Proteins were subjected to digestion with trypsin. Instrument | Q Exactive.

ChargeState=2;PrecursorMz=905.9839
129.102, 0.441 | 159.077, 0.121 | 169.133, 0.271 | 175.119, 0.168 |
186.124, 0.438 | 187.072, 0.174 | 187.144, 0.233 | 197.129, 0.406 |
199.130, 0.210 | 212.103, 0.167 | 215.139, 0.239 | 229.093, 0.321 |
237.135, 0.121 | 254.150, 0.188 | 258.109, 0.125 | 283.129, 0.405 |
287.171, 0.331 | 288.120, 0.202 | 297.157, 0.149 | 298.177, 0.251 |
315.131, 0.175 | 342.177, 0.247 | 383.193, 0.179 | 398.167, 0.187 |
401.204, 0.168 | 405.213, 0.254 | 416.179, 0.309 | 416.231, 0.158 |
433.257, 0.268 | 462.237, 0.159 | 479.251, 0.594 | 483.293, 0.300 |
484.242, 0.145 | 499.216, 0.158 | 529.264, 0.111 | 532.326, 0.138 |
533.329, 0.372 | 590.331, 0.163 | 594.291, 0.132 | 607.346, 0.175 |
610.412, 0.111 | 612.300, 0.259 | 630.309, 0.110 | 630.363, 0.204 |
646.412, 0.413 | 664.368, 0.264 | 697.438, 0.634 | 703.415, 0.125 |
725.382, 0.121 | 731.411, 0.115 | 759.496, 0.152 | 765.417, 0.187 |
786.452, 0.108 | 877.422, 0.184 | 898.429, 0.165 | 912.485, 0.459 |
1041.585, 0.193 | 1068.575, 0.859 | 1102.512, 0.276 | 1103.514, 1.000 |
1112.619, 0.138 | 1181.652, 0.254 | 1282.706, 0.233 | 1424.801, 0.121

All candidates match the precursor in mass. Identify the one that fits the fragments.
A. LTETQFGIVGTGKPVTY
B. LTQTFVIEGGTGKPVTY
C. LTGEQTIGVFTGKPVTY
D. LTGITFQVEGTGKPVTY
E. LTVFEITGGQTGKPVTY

Option: C; peptide: LTGEQTIGVFTGKPVTY.

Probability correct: 99%
What each peak is: a2 at 187.144, b2-H2O at 197.129, b2 at 215.139, b3-H2O at 254.150, y2 at 283.129, TGK internal at 287.171, TGE internal at 288.120, PVT internal at 298.177, GEQ internal at 315.131, b4-H2O at 383.193, b4 at 401.204, GVFT internal at 405.213, TGEQ internal at 416.179, y4 at 479.251, b5 at 529.264, y5 at 607.346, b6-H2O at 612.300, b6 at 630.309, y6 at 664.368, b7-H2O at 725.382, y7 at 765.417, y8 at 912.485, y10 at 1068.575, y11 at 1181.652, y12 at 1282.706